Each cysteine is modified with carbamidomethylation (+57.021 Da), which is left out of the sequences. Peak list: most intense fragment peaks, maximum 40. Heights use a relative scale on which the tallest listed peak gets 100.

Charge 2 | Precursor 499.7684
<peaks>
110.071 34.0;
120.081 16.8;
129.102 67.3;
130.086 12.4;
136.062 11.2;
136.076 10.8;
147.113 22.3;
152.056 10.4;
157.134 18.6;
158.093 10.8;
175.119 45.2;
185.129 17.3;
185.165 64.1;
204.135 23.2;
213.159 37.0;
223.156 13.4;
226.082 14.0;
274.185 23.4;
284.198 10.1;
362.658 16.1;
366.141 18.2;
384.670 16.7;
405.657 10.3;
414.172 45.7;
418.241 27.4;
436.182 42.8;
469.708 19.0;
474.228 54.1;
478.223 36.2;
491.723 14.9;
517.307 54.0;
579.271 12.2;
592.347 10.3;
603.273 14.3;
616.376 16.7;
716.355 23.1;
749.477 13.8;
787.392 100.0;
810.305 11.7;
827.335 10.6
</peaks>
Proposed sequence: KYDFGLAGK (strong, 90%)
Calculated mass: 997.5233 Da
Precursor mass error: -1.0 ppm
Share of listed intensity explained: 16%
Cleavages seen: 3 of 8
Protein's organism: Cupriavidus metallidurans
Precursor neutral mass: 997.522 Da
Ion assignments:
- 120.081: imm F
- 129.102: y1-H2O
- 130.086: y1-NH3
- 136.076: imm Y
- 147.113: y1
- 204.135: y2
- 592.347: y6

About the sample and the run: This one is from Cupriavidus metallidurans CH34. The sample: medium: Tris-buffered mineral salt medium with sodium gluconate. The protease used was trypsin. Tandem mass spectra were obtained on Orbitrap Exploris 480 by means of HCD fragmentation.